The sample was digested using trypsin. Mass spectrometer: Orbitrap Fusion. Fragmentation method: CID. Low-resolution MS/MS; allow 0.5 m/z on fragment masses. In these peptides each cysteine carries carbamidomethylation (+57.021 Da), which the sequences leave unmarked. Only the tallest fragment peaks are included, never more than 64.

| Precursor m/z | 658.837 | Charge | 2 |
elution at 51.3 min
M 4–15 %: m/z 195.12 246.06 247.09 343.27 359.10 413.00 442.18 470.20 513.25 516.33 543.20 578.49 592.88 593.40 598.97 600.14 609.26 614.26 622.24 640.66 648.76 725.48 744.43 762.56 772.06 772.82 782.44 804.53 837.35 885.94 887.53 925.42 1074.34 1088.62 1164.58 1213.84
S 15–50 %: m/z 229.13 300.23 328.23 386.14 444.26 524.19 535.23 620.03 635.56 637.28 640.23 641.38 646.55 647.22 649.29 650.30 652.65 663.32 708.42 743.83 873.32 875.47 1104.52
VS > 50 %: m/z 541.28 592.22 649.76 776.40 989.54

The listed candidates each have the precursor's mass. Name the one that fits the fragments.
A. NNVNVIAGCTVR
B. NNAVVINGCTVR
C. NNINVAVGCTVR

A fits best.

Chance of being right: 99%
Matched peaks:
mz,ion
535.23,y4
592.22,y5
663.32,y6
776.40,y7
875.47,y8
989.54,y9
1088.62,y10
229.13,b2
328.23,b3
442.18,b4
541.28,b5
725.48,b7
782.44,b8
524.19,b5-17
637.28,b6-17
708.42,b7-17
925.42,b9-17
300.23,a3
513.25,a5
649.76,precursor-18^2+